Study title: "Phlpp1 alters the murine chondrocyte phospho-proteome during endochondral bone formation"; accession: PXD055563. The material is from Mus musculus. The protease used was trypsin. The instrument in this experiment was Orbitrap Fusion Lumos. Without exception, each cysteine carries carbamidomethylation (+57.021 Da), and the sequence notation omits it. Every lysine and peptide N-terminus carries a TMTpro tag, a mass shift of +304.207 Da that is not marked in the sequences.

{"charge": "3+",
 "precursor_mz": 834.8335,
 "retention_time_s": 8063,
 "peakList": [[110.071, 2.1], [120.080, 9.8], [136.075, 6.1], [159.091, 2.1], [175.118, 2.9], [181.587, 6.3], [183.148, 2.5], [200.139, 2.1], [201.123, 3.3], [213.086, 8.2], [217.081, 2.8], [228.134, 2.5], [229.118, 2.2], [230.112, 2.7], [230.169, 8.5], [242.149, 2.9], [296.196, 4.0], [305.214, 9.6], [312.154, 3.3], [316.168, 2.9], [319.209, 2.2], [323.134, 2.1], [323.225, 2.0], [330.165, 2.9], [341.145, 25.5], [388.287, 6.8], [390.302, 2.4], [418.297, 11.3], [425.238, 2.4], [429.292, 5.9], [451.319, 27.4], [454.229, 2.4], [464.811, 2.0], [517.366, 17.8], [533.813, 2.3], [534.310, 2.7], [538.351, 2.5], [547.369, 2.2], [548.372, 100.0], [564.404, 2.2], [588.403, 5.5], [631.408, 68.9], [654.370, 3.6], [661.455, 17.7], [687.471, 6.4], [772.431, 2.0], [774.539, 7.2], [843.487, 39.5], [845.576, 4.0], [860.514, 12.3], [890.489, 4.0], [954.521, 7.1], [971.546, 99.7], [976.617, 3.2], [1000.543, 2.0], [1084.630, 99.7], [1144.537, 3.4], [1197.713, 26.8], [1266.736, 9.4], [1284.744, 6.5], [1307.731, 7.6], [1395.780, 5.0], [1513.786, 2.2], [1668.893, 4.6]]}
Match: LVNPDQLLSEIMAILPK
Estimated probability: 0.99
Not ruled out: n/a
Mods: only the fixed ones | Elemental formula: C102[13C]14H198N22[15N]4O31S | Precursor error: -0.1 ppm | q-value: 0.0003 | Protein: Maternal embryonic leucine zipper kinase (Melk, Q61846) | Taxon: Mus musculus | Neutral mass: 2501.479 Da | Order not fixed by the main ion series: P4-D5, E10-I11
Peaks accounted for:
548.372  y2
971.546  b6
1084.630  b7
631.408  b3
843.487  b5
451.319  y1
1197.713  b8
341.145  internal-PDQ
517.366  b2
661.455  y3
418.297  b1
305.214  tag ion
1266.736  b9-H2O
213.086  internal-PD
774.539  y4
954.521  b6-NH3
1284.744  b9
1395.780  b10-H2O
845.576  y5
312.154  internal-LSE-H2O
201.123  internal-LS
976.617  y6
316.168  internal-IMA
330.165  internal-LSE
242.149  internal-QL
217.081  internal-SE
390.302  a1
454.229  internal-PDQL